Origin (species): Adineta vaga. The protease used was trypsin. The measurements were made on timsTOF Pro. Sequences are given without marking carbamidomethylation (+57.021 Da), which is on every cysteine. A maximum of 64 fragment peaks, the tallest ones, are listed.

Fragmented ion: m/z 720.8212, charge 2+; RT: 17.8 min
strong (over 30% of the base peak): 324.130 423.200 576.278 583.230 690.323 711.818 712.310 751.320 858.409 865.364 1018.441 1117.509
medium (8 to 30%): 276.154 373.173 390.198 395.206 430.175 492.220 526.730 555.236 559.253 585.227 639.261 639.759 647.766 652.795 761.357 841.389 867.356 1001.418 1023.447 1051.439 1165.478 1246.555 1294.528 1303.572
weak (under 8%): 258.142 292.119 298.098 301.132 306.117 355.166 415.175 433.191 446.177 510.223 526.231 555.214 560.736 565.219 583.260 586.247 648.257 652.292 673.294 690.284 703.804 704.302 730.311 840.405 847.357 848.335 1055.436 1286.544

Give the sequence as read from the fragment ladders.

The 2+ precursor at m/z 720.8212 corresponds to a neutral mass of 1439.628 Da.

y-ion ladder, read starting at the C-terminus, from H2O plus a proton (19.018):
y2 276.154: +257.136 = a mass that would fit A + W, or E + K, or R + T
y3 390.198: +114.044 = N
y4 576.278: +186.080 = W
y5 690.323: +114.045 = N
y6 761.357: +71.034 = A
y7 858.409: +97.052 = P
y8 1018.441: +160.032 = C(+57.02)
y9 1117.509: +99.068 = V
y10 1246.555: +129.046 = E
y11 1303.572: +57.017 = G
Subtract the last y ion from the whole peptide (MH+): 137.06 = H

b series read N-terminus first; origin at a proton (1.007):
b ion 324.130: +323.123 = a mass that would fit H + W
b ion 423.200: +99.070 = V
b ion 583.230: +160.030 = C(+57.02)
b ion 751.320: +168.090 = a mass that would fit A + P
b ion 865.364: +114.044 = N
b ion 1051.439: +186.075 = W
b ion 1165.478: +114.039 = N
b ion 1294.528: +129.050 = E
How far from the last b ion to MH+ minus water? 128.10 = K

The matched peptide is HGEVCPANWNEK, calculated mass 1439.625 Da.

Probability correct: 0.99
What each peak is: {"y2": 276.154, "y3": 390.198, "y4": 576.278, "y5": 690.323, "y6": 761.357, "y7": 858.409, "y8": 1018.441, "y9": 1117.509, "y9^2": 559.253, "y10": 1246.555, "y11": 1303.572, "y11^2": 652.292, "b3": 324.130, "b4": 423.200, "b5": 583.230, "b7": 751.320, "b8": 865.364, "b8^2": 433.191, "b9": 1051.439, "b9^2": 526.231, "b10": 1165.478, "b11": 1294.528, "b11^2": 647.766, "y2-18": 258.142, "y3-17": 373.173, "y5-17": 673.294, "y7-18": 840.405, "y7-17": 841.389, "y8-17": 1001.418, "y11-17": 1286.544, "b3-18": 306.117, "b5-18": 565.219, "b8-18": 847.357, "b8-17": 848.335, "b11-17^2": 639.261, "a4": 395.206, "a5": 555.236, "a9": 1023.447, "parent-18^2": 711.818, "parent-17^2": 712.310, "internal NW": 301.132, "internal NWN": 415.175, "internal WNE": 430.175, "internal PANWN": 583.260, "b11-17^2 M+1": 639.759}